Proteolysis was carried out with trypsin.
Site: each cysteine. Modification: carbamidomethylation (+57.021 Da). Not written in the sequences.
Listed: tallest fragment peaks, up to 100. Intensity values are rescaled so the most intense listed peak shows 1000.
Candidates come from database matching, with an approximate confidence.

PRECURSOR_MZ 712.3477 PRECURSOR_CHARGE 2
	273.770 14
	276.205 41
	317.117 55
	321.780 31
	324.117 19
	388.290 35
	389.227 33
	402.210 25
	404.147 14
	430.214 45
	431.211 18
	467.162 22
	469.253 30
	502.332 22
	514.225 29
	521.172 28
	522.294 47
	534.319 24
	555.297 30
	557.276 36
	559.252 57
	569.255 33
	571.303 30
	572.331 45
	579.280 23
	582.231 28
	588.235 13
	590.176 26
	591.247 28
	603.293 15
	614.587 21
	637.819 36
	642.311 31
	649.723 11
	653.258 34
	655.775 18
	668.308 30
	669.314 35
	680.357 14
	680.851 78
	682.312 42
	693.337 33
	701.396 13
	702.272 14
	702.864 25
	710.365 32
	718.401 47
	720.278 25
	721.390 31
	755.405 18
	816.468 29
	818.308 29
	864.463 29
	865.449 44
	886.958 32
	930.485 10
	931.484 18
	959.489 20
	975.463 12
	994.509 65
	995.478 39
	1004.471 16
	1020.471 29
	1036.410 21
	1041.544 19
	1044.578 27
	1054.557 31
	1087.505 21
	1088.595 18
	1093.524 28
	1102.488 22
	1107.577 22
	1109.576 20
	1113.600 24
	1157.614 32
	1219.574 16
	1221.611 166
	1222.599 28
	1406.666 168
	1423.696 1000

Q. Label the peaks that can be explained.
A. 388.290 [y3 +LKK], 502.332 [y4 +N], 718.401 [y6 +ES], 865.449 [y7 +M[Oxidation]], 1107.577 [y9 +LE], 1221.611 [y10 +N], 430.214 [b4], 559.252 [b5 +E], 1036.410 [b9], 572.331 [y5-NH3], 701.396 [y6-NH3], 930.485 [y8-CH4SO], 1157.614 [y10-CH4SO], 668.308 [y11-NH3^2+], 818.308 [b7-NH3], 1423.696 [prec]

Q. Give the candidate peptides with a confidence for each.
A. {"AMNLEM[Oxidation]ESNLKK": "confident, 99%"}

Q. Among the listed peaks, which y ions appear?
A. y3, y4, y6, y7, y9 and y10.

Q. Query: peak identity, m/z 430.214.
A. The peak at m/z 430.214 belongs to b4, i.e. the first 4 residues (AMNL), charge 1+.

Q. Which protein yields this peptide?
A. ATP synthase subunit beta, chloroplastic (atpB, Q3C1J5, Nicotiana sylvestris), residues 487 to 498; the same sequence is also encoded elsewhere (other genes: 1).